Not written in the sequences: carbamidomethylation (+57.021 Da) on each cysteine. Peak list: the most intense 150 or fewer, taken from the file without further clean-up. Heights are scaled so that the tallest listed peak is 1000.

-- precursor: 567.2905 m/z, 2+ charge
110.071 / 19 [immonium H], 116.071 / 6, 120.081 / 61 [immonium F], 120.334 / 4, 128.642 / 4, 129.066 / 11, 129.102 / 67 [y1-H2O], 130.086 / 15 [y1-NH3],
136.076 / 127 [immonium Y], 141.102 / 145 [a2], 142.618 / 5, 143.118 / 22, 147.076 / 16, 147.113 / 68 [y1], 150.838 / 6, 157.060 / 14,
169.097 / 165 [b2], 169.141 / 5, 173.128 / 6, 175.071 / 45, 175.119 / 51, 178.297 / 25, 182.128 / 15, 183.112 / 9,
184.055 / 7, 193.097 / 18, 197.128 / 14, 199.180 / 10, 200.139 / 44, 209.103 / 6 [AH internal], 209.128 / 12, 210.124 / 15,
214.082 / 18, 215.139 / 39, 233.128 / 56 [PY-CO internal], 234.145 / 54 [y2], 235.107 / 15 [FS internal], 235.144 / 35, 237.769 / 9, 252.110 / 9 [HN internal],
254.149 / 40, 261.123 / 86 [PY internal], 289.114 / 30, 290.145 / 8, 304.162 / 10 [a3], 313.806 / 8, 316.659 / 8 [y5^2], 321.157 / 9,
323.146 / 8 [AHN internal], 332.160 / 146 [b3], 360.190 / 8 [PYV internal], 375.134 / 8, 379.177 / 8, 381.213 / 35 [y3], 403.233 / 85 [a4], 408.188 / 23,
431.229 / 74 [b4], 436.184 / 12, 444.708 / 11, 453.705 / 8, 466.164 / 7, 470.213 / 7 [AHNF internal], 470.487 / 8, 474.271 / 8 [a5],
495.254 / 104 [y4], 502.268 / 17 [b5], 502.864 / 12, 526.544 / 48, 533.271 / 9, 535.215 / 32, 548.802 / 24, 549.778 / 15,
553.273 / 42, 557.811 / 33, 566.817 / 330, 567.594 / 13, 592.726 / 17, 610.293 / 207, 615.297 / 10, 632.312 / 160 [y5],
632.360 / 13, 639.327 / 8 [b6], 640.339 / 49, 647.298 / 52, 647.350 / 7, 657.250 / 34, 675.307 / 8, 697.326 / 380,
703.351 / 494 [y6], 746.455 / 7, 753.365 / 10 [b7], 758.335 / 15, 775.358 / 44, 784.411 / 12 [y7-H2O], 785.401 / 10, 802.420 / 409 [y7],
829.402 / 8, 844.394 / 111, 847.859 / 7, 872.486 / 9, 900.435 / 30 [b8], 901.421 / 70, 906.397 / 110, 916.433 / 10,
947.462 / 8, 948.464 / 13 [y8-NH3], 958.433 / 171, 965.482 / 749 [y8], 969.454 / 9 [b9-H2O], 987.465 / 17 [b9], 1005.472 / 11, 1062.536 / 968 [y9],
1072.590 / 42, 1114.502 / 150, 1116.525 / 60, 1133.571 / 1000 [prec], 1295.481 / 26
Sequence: APYVAHNFSK
How sure: 99%
Not ruled out: none close
Modified residues: none; Mass error: -0.1 ppm; Explained intensity: 65%; Cleavages seen: 9 of 9; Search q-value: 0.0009; From protein: Pyruvate carboxylase, mitochondrial (PC, P11498); Location: 591-600; Protein's organism: Homo sapiens; Termini: one end was not made by the enzyme; Order not fixed by the main ion series: none

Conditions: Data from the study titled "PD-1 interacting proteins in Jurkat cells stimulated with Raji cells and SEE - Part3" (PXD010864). The sample was prepared from Homo sapiens. Experimental condition: strain: Jurkat T cells with Raji B cells; material: cell lysate; extract: Strep-Tactin affinity purification of PD-1 complexes. Enzymatic digestion was performed using trypsin. The measurements were made on Orbitrap Fusion Lumos. The software merged each recognised isotope cluster into one peak at charge 1.